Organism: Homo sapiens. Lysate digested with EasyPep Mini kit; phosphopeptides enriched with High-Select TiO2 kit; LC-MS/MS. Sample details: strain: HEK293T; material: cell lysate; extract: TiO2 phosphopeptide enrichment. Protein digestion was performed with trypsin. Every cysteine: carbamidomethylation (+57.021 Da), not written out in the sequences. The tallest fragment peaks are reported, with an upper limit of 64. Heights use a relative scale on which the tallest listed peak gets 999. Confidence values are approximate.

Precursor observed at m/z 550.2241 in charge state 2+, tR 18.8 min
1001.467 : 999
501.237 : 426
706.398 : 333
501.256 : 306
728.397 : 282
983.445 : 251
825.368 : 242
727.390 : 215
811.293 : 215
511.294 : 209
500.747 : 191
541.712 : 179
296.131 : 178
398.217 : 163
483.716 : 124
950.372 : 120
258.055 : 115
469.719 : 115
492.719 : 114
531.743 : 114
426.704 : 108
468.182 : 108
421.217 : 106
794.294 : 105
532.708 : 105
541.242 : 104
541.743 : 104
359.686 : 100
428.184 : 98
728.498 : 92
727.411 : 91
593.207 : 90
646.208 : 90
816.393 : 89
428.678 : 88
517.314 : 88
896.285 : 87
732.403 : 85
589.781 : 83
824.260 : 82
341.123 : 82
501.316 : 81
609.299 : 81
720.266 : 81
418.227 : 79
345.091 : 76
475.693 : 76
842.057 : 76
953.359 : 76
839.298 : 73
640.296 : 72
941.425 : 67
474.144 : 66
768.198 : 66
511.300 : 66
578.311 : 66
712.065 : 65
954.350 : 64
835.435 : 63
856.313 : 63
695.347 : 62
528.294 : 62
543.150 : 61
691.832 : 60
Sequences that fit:
- CNS[Phospho]FLHNK (very high, 99%)
Mods: phosphorylation on S3
Elemental formula: C43H67N14O16PS
Intensity explained: 22%
Organism: Homo sapiens
Measured neutral mass: 1098.434 Da
Labelled peaks: 258.06 b2-NH3 | 398.22 y3 | 421.22 y7-H3PO4^2+ | 428.18 b7-H3PO4^2+ | 501.24 parent-H3PO4^2+ | 511.30 y4 | 541.71 parent-NH3^2+ | 727.39 y6-H3PO4 | 811.29 a6 | 825.37 y6 | 839.30 b6